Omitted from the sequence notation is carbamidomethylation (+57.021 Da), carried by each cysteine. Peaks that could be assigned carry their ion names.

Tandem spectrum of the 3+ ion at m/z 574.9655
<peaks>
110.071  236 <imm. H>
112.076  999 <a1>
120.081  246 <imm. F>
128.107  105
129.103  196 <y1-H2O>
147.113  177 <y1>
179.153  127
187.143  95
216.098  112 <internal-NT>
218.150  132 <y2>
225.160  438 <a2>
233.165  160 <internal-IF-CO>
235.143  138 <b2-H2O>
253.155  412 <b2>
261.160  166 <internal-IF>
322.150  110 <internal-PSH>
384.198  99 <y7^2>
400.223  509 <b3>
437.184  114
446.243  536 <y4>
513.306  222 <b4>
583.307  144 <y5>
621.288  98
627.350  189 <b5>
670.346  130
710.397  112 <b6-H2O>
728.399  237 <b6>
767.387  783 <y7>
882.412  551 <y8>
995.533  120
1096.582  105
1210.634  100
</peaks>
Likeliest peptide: [Acetyl]-PIFLNTIDPSHPMAK
Chance of being right: 99%
Chemical formula: C79H123N19O22S
Calculated mass: 1721.8811 Da
Intensity explained: 87%
From protein: Alanine--tRNA ligase, cytoplasmic (AARS1, P49588)
Residues: 51-65
Species: Homo sapiens

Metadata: Organism: Homo sapiens. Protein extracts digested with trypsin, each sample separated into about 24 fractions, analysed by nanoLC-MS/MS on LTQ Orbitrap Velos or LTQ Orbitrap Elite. Digestion: trypsin. Fragmentation type: HCD.